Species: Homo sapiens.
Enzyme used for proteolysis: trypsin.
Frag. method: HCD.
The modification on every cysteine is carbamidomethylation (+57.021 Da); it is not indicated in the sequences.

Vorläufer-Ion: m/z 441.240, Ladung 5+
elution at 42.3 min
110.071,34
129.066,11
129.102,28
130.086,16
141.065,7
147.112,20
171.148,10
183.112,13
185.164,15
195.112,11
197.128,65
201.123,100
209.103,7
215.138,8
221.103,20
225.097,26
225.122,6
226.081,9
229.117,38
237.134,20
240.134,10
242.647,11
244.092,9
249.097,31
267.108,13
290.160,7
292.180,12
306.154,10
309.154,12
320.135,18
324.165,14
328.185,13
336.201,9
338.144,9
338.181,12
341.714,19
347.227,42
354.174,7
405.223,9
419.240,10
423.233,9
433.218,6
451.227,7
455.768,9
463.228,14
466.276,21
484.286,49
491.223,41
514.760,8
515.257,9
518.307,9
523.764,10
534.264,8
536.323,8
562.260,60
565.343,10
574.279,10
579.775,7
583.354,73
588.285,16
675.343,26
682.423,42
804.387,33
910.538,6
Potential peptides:
1. ELEHALEKNEVDLVVHSLK - 90%
Modified residues: none; Molecular formula: C97H160N26O32; Calculated monoisotopic mass: 2201.1692 Da; Bond coverage: 6 of 18; Species: Homo sapiens; Residues whose order the peaks leave open: E1-V11, D12-L13, S17-L18
Annotation: 110.071 [Imm-H], 129.102 [y1-H2O], 130.086 [y1-NH3], 147.112 [y1], 183.112 [int. SL-H2O], 201.123 [int. SL], 209.103 [int. HA], 215.138 [a2], 225.097 [int. HS], 225.122 [b2-H2O], 226.081 [int. NE-H2O], 229.117 [int. EV], 237.134 [int. VH], 242.647 [y4++], 244.092 [int. NE], 249.097 [int. EH-H2O], 267.108 [int. EH], 292.180 [y5++], 306.154 [int. VHS-H2O], 320.135 [int. EHA-H2O], 324.165 [int. VHS], 328.185 [int. VDL], 336.201 [int. VVH], 338.144 [int. EHA], 338.181 [int. HSL], 341.714 [y6++], 347.227 [y3], 423.233 [int. VVHS], 451.227 [int. LEHA], 455.768 [y8++], 466.276 [y4-H2O], 484.286 [y4], 491.223 [b4-H2O], 523.764 [b9-H2O++], 562.260 [b5-H2O], 565.343 [y5-H2O], 583.354 [y5], 588.285 [b10-H2O++], 675.343 [b6-H2O], 682.423 [y6], 804.387 [b7-H2O], 910.538 [y8]